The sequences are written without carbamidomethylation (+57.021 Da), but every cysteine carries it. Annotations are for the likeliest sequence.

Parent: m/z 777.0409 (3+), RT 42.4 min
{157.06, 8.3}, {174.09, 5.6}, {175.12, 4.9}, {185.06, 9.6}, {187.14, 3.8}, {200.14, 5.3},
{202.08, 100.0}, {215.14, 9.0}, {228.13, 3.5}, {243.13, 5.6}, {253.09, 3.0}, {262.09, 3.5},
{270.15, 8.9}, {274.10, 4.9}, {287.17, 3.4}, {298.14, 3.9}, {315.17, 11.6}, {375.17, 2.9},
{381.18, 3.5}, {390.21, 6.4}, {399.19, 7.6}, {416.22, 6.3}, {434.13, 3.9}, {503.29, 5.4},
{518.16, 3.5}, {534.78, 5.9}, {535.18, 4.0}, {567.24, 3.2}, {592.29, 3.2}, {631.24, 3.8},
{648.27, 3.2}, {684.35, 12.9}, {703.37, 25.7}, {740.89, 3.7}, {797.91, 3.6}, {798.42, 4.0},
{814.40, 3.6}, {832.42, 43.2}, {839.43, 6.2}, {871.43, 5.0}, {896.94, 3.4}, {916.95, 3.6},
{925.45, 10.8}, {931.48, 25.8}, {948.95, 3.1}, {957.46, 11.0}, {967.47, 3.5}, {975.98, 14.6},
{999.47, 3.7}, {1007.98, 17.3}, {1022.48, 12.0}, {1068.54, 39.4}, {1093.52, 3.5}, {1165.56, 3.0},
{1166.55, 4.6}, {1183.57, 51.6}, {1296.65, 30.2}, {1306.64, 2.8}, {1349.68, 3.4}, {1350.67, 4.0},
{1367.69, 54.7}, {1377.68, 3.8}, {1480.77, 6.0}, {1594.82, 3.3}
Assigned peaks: y1 +R 175.12, y3 +TN 390.21, y4 +L 503.29, y6 +GE(me) 703.37, y7 +E 832.42, y8 +V 931.48, y9 +H 1068.54, y9 2+ 534.78, y10 +D 1183.57, y10 2+ 592.29, y11 +I 1296.65, y12 +A 1367.69, y12 2+ 684.35, y13 +I 1480.77, y13 2+ 740.89, y14 +N 1594.82, y14 2+ 797.91, y15 2+ +M(ox) 871.43, y17 2+ +GD 957.46, y18 2+ +T 1007.98, b2 +SN 202.08, b3 +I 315.17, b4 +T 416.22, y7-H2O 814.40, y10-H2O 1165.56, y10-NH3 1166.55, y12-H2O 1349.68, y12-NH3 1350.67, y15-CH4SO 2+ 839.43, y17-CH4SO 2+ 925.45, y17-NH3 2+ 948.95, y18-CH4SO 2+ 975.98, y18-NH3 2+ 999.47, b2-NH3 185.06, b3-NH3 298.14, b4-NH3 399.19, a2 174.09, a3 287.17, internal IT-CO 187.14, internal NI-CO 200.14, internal IT 215.14, internal NI 228.13, internal DH 253.09, internal M(ox)N 262.09, internal TGD 274.10, internal M(ox)NI 375.17, internal GDM(ox)N 434.13, y14 2+ M+1 798.42
Shortlist:
* SNITGDM(ox)NIAIDHVEGE(me)LTNR (confidence 85%)
* anything else (confidence 15%)
PTMs: oxidation on M7 and methylation on E17
Chemical formula: C95H157N29O37S
Calculated mass: 2328.1016 Da
Mass error: -0.3 ppm
Matched intensity: 89%
Cleavages seen: 16 of 20
From protein: T9SS type A sorting domain-containing protein (Fjoh_3108, A5FF99)
Protein's organism: Flavobacterium johnsoniae
Residues whose order the peaks leave open: S1-N2, G5-D6, G16-E17, T19-N20

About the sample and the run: Sample species: Flavobacterium johnsoniae UW101. Sample conditions: strain: UW101; extract: SDS-PAGE gel bands, trypsin digest. For digestion, trypsin was used. The data come from Orbitrap Fusion Lumos.